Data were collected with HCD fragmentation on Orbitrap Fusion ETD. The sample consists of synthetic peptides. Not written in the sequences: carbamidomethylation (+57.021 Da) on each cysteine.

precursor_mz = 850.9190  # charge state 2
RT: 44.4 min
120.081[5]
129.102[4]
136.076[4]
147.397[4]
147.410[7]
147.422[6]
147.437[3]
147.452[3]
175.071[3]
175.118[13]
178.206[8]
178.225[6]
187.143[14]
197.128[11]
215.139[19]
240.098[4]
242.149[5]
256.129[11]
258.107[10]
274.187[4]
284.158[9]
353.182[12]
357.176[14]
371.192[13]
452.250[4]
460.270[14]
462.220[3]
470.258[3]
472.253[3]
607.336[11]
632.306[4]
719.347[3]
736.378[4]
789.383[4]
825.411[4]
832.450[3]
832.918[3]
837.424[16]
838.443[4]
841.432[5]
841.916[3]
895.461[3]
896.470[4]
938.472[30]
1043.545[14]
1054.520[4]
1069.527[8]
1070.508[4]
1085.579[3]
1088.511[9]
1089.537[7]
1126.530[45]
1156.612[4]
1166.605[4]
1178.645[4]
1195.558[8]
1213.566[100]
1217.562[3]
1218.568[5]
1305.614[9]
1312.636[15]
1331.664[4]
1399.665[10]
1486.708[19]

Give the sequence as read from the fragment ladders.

The 2+ precursor ion, m/z 850.9190, has neutral mass 1699.823 Da.

y ladder as read from the C-terminus, with water plus a proton (19.018) as the base:
y1 175.118: +156.100 = R
y2 274.187: +99.069 = V
y3 460.270: +186.083 = W
y4 607.336: +147.066 = F
y5 736.378: +129.042 = E
y6 837.424: +101.046 = T
y7 938.472: +101.048 = T
y9 1126.530: +188.058 = a gap, perhaps G + M
y10 1213.566: +87.036 = S
y11 1312.636: +99.070 = V
y12 1399.665: +87.029 = S
y13 1486.708: +87.043 = S
The gap from the last y ion to the whole peptide (MH+) is 214.12, which corresponds to a gap, perhaps L/I + T

The steps fix [214.12 Da]SSVS[188.058 Da]TTEFWVR, where a mass stands for residues that they leave open.

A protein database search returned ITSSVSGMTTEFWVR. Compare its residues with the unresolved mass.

214.12 = IT (calculated 214.132)
188.058 = GM (calculated 188.062)
Calculated mass 1699.824 Da; observed 1699.823 Da.

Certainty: high
Explained peaks:
- 120.081: immonium F
- 175.071: internal SS
- 175.118: y1
- 187.143: a2
- 197.128: b2-H2O
- 215.139: b2
- 274.187: y2
- 284.158: b3-H2O
- 371.192: b4-H2O
- 460.270: y3
- 470.258: b5-H2O
- 607.336: y4
- 719.347: y5-NH3
- 736.378: y5
- 837.424: y6
- 841.916: precursor-H2O++
- 938.472: y7
- 1126.530: y9
- 1195.558: y10-H2O
- 1213.566: y10
- 1312.636: y11
- 1399.665: y12
- 1486.708: y13